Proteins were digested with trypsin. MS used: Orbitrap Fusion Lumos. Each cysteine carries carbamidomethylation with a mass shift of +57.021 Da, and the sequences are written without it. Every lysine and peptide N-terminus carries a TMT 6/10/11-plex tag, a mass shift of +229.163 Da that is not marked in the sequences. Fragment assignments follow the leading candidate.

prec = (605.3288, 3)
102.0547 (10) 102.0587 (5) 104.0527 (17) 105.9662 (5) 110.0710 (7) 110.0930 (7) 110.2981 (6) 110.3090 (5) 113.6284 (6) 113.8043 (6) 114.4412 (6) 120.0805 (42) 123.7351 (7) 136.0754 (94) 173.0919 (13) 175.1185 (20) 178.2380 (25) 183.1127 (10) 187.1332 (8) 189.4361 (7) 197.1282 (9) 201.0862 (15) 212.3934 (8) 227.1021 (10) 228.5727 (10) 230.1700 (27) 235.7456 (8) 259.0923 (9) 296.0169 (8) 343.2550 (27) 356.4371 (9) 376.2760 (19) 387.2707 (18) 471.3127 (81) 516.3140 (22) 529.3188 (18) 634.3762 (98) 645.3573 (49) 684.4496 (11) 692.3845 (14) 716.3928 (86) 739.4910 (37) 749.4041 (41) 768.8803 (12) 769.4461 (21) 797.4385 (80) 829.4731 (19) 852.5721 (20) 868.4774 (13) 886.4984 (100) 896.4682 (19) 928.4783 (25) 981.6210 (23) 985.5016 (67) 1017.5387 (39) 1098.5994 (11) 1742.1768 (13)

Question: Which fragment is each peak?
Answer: 175.1185 [y1+], 387.2707 [y3+], 516.3140 [y4+], 645.3573 [y5+], 716.3928 [y6+], 829.4731 [y7+], 886.4984 [y8+], 1017.5387 [y9+], 343.2550 [b1+], 471.3127 [b2+], 634.3762 [b3+], 797.4385 [b4+], 928.4783 [b5+], 985.5016 [b6+], 769.4461 [a4+], 173.0919 [int(AE-CO)], 201.0862 [int(AE)], 259.0923 [int(EE)], 102.0547 [imm. E], 104.0527 [imm. M], 136.0754 [imm. Y], 230.1700 [tag ion]

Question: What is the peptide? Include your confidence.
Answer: LQYYMGLAEELVR
P(correct): 0.99